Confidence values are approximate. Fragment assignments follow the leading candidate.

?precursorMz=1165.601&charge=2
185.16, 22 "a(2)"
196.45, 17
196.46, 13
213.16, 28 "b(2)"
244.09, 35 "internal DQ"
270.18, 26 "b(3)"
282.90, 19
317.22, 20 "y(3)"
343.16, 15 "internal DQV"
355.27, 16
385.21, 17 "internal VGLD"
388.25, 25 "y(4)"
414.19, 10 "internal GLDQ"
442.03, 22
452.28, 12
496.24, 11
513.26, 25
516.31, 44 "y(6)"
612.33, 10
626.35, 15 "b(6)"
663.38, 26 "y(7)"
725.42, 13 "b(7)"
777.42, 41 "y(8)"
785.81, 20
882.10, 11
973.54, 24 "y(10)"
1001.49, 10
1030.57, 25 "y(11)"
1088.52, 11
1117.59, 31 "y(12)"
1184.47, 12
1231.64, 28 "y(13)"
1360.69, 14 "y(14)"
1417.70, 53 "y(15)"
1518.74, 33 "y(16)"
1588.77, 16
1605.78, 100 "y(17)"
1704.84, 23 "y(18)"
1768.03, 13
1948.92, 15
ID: IVGLDQVSTGENSGPVNFGAAGLK
Conf.: almost certain, 99%
Elemental formula: C101H164N28O35
Explained intensity: 73%
Cleavages seen: 16 of 23
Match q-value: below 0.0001
Taxon: Sparus aurata
Neutral mass: 2329.187 Da
Residues whose order the peaks leave open: I1-V2, L4-Q6, P15-V16, G19-A20, G22-K24

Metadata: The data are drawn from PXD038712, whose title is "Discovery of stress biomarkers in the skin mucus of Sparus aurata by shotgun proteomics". Species sampled: Sparus aurata. Digestion: trypsin. Run on Q Exactive.